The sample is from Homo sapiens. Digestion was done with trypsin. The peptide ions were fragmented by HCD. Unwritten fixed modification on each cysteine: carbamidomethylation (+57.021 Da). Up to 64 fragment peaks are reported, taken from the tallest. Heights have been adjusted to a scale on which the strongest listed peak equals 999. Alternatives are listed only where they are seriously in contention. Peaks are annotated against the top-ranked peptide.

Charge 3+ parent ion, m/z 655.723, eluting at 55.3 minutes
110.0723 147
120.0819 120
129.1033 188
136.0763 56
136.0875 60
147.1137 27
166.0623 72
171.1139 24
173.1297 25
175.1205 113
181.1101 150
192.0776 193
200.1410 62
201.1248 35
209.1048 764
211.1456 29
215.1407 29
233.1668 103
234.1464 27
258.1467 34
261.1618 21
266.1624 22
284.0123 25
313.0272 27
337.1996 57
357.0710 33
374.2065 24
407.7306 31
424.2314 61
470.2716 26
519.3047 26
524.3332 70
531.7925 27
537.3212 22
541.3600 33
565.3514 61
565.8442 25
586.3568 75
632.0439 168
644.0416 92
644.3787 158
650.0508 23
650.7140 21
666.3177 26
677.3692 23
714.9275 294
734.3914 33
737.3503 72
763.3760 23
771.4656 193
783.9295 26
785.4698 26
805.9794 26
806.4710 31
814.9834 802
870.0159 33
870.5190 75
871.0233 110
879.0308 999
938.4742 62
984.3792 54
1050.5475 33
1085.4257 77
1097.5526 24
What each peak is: [(110.0723, "imm(H)"), (120.0819, "imm(F)"), (171.1139, "IG internal"), (173.1297, "SI-CO internal"), (175.1205, "y1+"), (181.1101, "a2+"), (201.1248, "SI internal"), (209.1048, "b2+"), (211.1456, "IP internal"), (258.1467, "SIG internal"), (266.1624, "HK internal"), (337.1996, "b3+"), (424.2314, "b4+"), (519.3047, "b5-H2O+"), (524.3332, "y4-NH3+"), (537.3212, "b5+"), (541.3600, "y4+"), (565.3514, "y9++"), (586.3568, "y15+++"), (632.0439, "y16+++"), (650.0508, "precursor-NH3+++"), (714.9275, "y12++"), (771.4656, "y13++"), (805.9794, "y14-H2O++"), (806.4710, "y14-NH3++"), (814.9834, "y14++"), (870.0159, "y15-H2O++"), (870.5190, "y15-NH3++"), (871.0233, "y15-NH3++ M+1"), (879.0308, "y15++")]
Likeliest peptide: AHKSIGLELQFSIPRLR
Probability correct: 90%
PTMs: none | Chemical formula: C89H149N27O23 | Intensity explained: 72% | Cleavages seen: 8 of 16 | Source protein: CUB domain-containing protein 1 (CDCP1, Q9H5V8) | Protein's organism: Homo sapiens